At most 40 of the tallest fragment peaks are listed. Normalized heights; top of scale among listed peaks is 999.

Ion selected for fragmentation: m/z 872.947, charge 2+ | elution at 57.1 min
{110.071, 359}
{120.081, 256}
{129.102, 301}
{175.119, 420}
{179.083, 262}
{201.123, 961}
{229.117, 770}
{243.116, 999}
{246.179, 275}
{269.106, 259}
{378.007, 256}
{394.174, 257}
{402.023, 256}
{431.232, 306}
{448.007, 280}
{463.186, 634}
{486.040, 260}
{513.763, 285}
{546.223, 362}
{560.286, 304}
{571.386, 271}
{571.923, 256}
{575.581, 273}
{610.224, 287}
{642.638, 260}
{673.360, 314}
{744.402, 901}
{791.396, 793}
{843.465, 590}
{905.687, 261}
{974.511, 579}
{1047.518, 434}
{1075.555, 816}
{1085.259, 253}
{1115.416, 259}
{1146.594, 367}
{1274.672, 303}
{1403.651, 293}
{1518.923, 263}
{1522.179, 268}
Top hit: DLIEQATMVALEQAGR
Probability: 0.99
Chemical formula: C73H125N21O26S
Calculated monoisotopic mass: 1743.8825 Da
Measured neutral mass: 1743.879 Da
Order not fixed by the main ion series: D1-L2, I3-Q5, Q13-G15
Explained peaks: 175.119 y1+, 201.123 a2+, 229.117 b2+, 431.232 y4+, 560.286 y5+, 673.360 y6+, 744.402 y7+, 843.465 y8+, 974.511 y9+, 1075.555 y10+, 1146.594 y11+

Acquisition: Experimental condition: run type: standard. Method used for fragmentation: HCD. Material: synthetic peptides.